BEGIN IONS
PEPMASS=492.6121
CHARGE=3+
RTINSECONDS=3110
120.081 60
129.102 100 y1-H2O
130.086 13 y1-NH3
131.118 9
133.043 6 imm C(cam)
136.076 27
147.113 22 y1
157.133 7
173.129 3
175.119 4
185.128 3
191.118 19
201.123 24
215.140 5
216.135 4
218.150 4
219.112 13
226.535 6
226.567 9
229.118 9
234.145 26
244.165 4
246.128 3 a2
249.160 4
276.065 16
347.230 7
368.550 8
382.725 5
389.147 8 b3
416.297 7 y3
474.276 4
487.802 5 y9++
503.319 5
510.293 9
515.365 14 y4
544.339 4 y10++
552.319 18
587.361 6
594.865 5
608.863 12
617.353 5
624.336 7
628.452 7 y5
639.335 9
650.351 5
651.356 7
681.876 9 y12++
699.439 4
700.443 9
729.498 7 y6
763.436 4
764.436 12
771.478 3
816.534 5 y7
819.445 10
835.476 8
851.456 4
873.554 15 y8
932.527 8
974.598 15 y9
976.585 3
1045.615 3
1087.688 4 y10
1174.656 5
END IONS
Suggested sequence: IC(cam)DLTGSTLVLRK
Conf.: 0.98
Also possible: none found
Modifications: carbamidomethylation on C2
Molecular formula: C63H114N18O20S
Theoretical neutral mass: 1474.8177 Da
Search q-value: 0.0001
Protein: AICAR transformylase/IMP cyclohydrolase PurH (Ferpe_1480, H9UDF6)
Residues: 272-284
Order taken from the database: C2-D3, L11-R12

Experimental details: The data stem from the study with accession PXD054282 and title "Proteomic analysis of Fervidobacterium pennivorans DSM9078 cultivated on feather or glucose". The sample was obtained from Fervidobacterium pennivorans DSM 9078. Recorded for this sample: strain: DSM 9078; genome: CP003260. The proteins were cleaved with trypsin. Tandem mass spectra were obtained on Orbitrap Exploris 480.